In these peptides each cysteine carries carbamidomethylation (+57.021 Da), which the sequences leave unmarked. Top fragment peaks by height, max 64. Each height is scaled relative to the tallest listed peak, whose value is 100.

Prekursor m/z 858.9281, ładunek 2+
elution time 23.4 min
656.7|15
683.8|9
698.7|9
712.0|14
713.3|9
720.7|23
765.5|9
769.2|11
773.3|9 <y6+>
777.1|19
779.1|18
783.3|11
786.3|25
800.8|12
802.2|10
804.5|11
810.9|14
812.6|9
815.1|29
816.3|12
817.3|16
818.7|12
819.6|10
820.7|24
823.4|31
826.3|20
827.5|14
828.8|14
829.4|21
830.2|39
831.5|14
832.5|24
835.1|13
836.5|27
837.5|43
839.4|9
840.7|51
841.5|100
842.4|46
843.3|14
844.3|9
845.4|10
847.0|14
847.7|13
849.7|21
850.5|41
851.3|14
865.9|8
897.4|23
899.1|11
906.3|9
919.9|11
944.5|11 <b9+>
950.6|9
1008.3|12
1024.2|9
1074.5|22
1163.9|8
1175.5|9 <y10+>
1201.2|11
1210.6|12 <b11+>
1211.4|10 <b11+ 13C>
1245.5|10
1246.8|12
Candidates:
- NSAIRPSAFEHTQMK	90%
Mods: none; Theoretical neutral mass: 1715.8413 Da; Share of listed intensity explained: 4%; Backbone bonds with an ion: 3 of 14; Protein: B-cell receptor-associated protein 29 (Bcap29, Q61334); Precursor neutral mass: 1715.842 Da; Residues the ladder does not order: N1-R5, P6-F9, E10-H11, T12-K15

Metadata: The biological material was derived from Mus musculus. For digestion, trypsin was used. Recorded on Orbitrap Fusion ETD. The fragment scans are low resolution (about ±0.5 m/z).